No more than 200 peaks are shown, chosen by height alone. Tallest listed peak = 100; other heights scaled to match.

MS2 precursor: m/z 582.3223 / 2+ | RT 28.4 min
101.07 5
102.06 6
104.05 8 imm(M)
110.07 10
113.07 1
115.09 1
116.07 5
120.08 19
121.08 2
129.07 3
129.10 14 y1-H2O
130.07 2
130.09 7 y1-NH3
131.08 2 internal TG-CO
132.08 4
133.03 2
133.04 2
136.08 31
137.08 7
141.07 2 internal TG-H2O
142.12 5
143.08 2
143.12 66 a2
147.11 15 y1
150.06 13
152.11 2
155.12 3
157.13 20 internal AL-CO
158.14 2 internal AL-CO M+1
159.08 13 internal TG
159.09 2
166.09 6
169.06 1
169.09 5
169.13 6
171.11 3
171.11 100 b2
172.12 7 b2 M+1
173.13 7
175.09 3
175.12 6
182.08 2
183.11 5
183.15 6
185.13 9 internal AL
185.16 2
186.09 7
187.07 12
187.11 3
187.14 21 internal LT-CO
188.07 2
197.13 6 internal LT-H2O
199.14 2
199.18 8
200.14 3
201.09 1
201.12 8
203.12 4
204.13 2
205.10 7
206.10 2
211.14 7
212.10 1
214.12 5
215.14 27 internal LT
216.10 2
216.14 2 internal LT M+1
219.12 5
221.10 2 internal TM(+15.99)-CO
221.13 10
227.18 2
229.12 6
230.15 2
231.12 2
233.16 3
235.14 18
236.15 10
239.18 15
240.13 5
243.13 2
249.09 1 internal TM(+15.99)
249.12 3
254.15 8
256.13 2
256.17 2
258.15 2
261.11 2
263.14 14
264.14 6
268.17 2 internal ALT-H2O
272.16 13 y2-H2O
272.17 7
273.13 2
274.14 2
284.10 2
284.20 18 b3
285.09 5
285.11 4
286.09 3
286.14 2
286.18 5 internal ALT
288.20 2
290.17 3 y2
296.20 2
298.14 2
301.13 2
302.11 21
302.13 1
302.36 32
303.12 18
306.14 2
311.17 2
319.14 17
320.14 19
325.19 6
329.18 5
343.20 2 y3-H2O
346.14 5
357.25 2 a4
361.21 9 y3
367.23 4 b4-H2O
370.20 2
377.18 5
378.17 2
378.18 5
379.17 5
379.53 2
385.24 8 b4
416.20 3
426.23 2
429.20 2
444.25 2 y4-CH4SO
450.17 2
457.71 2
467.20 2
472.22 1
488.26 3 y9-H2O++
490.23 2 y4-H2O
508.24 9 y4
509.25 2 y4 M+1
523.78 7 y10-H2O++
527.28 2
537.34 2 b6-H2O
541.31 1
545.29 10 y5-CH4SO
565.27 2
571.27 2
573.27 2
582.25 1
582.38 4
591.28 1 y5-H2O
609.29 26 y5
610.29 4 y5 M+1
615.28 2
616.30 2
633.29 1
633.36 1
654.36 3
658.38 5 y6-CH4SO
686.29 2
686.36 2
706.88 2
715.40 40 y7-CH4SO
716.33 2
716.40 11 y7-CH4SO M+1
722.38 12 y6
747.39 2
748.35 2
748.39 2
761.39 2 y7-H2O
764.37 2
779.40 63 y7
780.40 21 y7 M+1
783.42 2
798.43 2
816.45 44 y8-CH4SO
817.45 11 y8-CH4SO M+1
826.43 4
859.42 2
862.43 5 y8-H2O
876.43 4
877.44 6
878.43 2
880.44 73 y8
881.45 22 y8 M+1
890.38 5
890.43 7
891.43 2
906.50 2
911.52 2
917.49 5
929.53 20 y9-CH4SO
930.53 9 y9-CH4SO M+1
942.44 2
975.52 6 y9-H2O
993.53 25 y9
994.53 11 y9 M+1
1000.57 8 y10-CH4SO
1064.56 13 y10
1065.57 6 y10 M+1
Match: VALTGLTM(+15.99)AE(+14.02)K, 0.90
Theoretical neutral mass: 1162.6268 Da | Error: +2.8 ppm | Bond coverage: 10 of 10 | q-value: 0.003 | Protein: ATP synthase subunit beta (atpD, Q5ZRA1) | Location: 218-228 | Order not fixed by the main ion series: none

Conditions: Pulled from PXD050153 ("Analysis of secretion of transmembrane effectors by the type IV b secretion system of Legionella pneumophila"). Sample origin: Legionella pneumophila. Cleavage enzyme: trypsin. Fragmentation was carried out by HCD, with Q Exactive as the instrument.